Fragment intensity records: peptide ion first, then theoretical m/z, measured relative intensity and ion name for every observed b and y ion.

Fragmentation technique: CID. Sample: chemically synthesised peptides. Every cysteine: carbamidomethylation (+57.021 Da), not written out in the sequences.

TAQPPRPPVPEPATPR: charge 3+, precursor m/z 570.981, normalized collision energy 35
173.092 ... 1 b2
175.119 ... 1 y1
187.113 ... 1 y3++
271.158 ... 2 y5++
272.172 ... 1 y2
301.151 ... 3 b3
326.182 ... 1 b6++
335.680 ... 1 y6++
373.219 ... 1 y3
374.709 ... 1 b7++
384.206 ... 9 y7++
398.203 ... 1 b4
423.235 ... 1 b8++
444.257 ... 1 y4
472.769 ... 1 b9++
482.267 ... 1 y9++
495.256 ... 1 b5
521.296 ... 1 b10++
530.793 ... 1 y10++
541.309 ... 3 y5
585.817 ... 1 b11++
608.844 ... 1 y11++
634.343 ... 1 b12++
651.357 ... 1 b6
657.370 ... 4 y12++
669.862 ... 1 b13++
670.352 ... 1 y6
705.896 ... 100 y13++
720.386 ... 1 b14++
767.405 ... 3 y7
769.926 ... 4 y14++
805.444 ... 1 y15++
845.463 ... 1 b8
866.473 ... 1 y8
944.531 ... 2 b9
963.526 ... 1 y9
1041.584 ... 1 b10
1060.579 ... 1 y10
1170.627 ... 1 b11
1439.764 ... 1 b14

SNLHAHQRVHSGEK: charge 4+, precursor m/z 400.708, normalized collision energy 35
147.113 ... 2 y1
167.092 ... 1 y3++
202.082 ... 12 b2
210.608 ... 1 y4++
220.779 ... 1 b6+++
262.135 ... 1 b5++
276.155 ... 1 y2
279.138 ... 1 y5++
314.170 ... 1 y8+++
315.166 ... 1 b3
315.499 ... 1 b8+++
328.672 ... 1 y6++
330.664 ... 2 b6++
333.177 ... 1 y3
348.521 ... 1 b9+++
359.856 ... 2 y9+++
383.535 ... 16 y10+++
394.208 ... 2 b10+++
406.722 ... 2 y7++
420.209 ... 3 y4
423.218 ... 5 b11+++
429.222 ... 43 y11+++
442.225 ... 2 b12+++
452.225 ... 2 b4
466.916 ... 100 y12+++
470.752 ... 12 y8++
472.744 ... 1 b8++
485.240 ... 25 b13+++
504.931 ... 25 y13+++
522.278 ... 1 b9++
523.262 ... 1 b5
539.281 ... 2 y9++
557.268 ... 1 y5
574.800 ... 6 y10++
590.808 ... 3 b10++
634.324 ... 1 b11++
643.329 ... 2 y11++
656.336 ... 1 y6
660.321 ... 1 b6
662.835 ... 1 b12++
699.871 ... 1 y12++
727.356 ... 1 b13++
812.437 ... 1 y7
940.496 ... 1 y8
1043.549 ... 1 b9
1077.555 ... 1 y9

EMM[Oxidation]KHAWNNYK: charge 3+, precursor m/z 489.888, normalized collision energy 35
147.113 ... 15 y1
261.090 ... 10 b2
268.614 ... 1 b4++
310.176 ... 7 y2
337.143 ... 12 b5++
362.674 ... 5 y5++
372.662 ... 11 b6++
398.193 ... 100 y6++
408.126 ... 5 b3
424.219 ... 17 y3
465.702 ... 19 b7++
466.722 ... 27 y7++
522.723 ... 10 b8++
530.770 ... 24 y8++
536.221 ... 2 b4
538.262 ... 39 y4
579.745 ... 6 b9++
604.287 ... 62 y9++
661.276 ... 62 b10++
669.808 ... 14 y10++
673.280 ... 5 b5
724.341 ... 45 y5
744.317 ... 2 b6
795.378 ... 29 y6
930.396 ... 1 b7
932.437 ... 1 y7
1044.439 ... 1 b8

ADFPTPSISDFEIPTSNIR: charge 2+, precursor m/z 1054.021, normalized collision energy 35
334.140 ... 1 b3
402.246 ... 1 y3
431.193 ... 1 b4
489.278 ... 1 y4
532.240 ... 3 b5
590.326 ... 1 y5
596.304 ... 1 y10++
629.293 ... 1 b6
687.378 ... 100 y6
696.362 ... 1 y12++
716.325 ... 1 b7
788.404 ... 17 y14++
800.462 ... 14 y7
829.409 ... 6 b8
838.928 ... 1 y15++
887.455 ... 46 y16++
916.441 ... 1 b9
929.505 ... 6 y8
960.989 ... 28 y17++
1018.502 ... 1 y18++
1031.468 ... 4 b10
1076.573 ... 7 y9
1178.536 ... 2 b11
1191.600 ... 5 y10
1278.632 ... 22 y11
1307.579 ... 6 b12
1391.717 ... 3 y12
1420.663 ... 40 b13
1478.749 ... 2 y13
1517.716 ... 1 b14
1575.801 ... 20 y14
1618.764 ... 1 b15
1676.849 ... 1 y15
1705.796 ... 1 b16
1773.902 ... 1 y16
1819.839 ... 1 b17
1932.923 ... 1 b18

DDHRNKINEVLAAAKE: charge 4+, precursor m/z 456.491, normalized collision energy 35
148.060 ... 2 y1
174.100 ... 1 y3++
175.412 ... 1 b4+++
184.564 ... 1 b3++
209.618 ... 3 y4++
213.426 ... 2 b5+++
231.061 ... 1 b2
245.137 ... 21 y5++
256.125 ... 1 b6+++
276.155 ... 3 y2
301.679 ... 32 y6++
319.636 ... 1 b5++
347.193 ... 19 y3
351.213 ... 1 y7++
374.848 ... 4 b9+++
383.683 ... 2 b6++
415.735 ... 2 y8++
418.230 ... 68 y4
433.914 ... 3 y12+++
440.225 ... 11 b7++
445.565 ... 70 b11+++
485.947 ... 1 y13+++
489.267 ... 100 y5
497.247 ... 4 b8++
516.602 ... 2 b14+++
524.221 ... 1 b4
529.298 ... 1 y10++
531.634 ... 3 y14+++
559.301 ... 7 b15+++
561.768 ... 14 b9++
593.346 ... 2 y11++
602.351 ... 65 y6
611.302 ... 88 b10++
638.264 ... 3 b5
650.367 ... 1 y12++
667.844 ... 39 b11++
701.419 ... 1 y7
703.363 ... 9 b12++
728.418 ... 1 y13++
738.881 ... 1 b13++
766.359 ... 1 b6
774.400 ... 6 b14++
830.462 ... 1 y8
854.460 ... 1 y15++
879.443 ... 1 b7
944.505 ... 1 y9
993.486 ... 1 b8

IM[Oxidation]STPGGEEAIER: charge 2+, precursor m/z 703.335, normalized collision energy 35
261.127 ... 10 b2
304.162 ... 3 y2
348.159 ... 3 b3
402.198 ... 1 y7++
417.246 ... 2 y3
430.709 ... 1 y8++
449.206 ... 14 b4
479.235 ... 2 y9++
488.283 ... 3 y4
529.759 ... 1 y10++
546.259 ... 1 b5
573.275 ... 1 y11++
603.281 ... 1 b6
617.325 ... 3 y5
646.793 ... 5 y12++
660.302 ... 1 b7
746.368 ... 2 y6
789.345 ... 1 b8
803.389 ... 3 y7
860.411 ... 3 y8
918.387 ... 1 b9
957.464 ... 100 y9
989.424 ... 1 b10
1058.511 ... 9 y10
1102.509 ... 2 b11
1145.543 ... 40 y11
1231.551 ... 1 b12
1292.579 ... 1 y12

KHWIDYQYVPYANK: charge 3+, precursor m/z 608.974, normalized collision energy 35
226.624 ... 1 b3++
248.132 ... 1 y4++
261.156 ... 2 y2
266.161 ... 3 b2
283.166 ... 1 b4++
296.658 ... 9 y5++
332.193 ... 2 y3
346.192 ... 3 y6++
422.211 ... 2 b6++
427.724 ... 1 y7++
452.240 ... 3 b3
486.240 ... 19 b7++
491.753 ... 1 y8++
495.256 ... 3 y4
565.325 ... 4 b4
567.772 ... 39 b8++
573.285 ... 8 y9++
592.309 ... 100 y5
617.306 ... 12 b9++
630.798 ... 1 y10++
665.833 ... 1 b10++
680.352 ... 9 b5
687.340 ... 2 y11++
691.377 ... 17 y6
747.364 ... 1 b11++
780.380 ... 5 y12++
782.883 ... 1 b12++
843.415 ... 4 b6
848.910 ... 1 y13++
854.441 ... 22 y7
971.473 ... 4 b7
982.499 ... 1 y8
1134.537 ... 3 b8
1145.563 ... 1 y9
1233.605 ... 4 b9
1260.589 ... 1 y10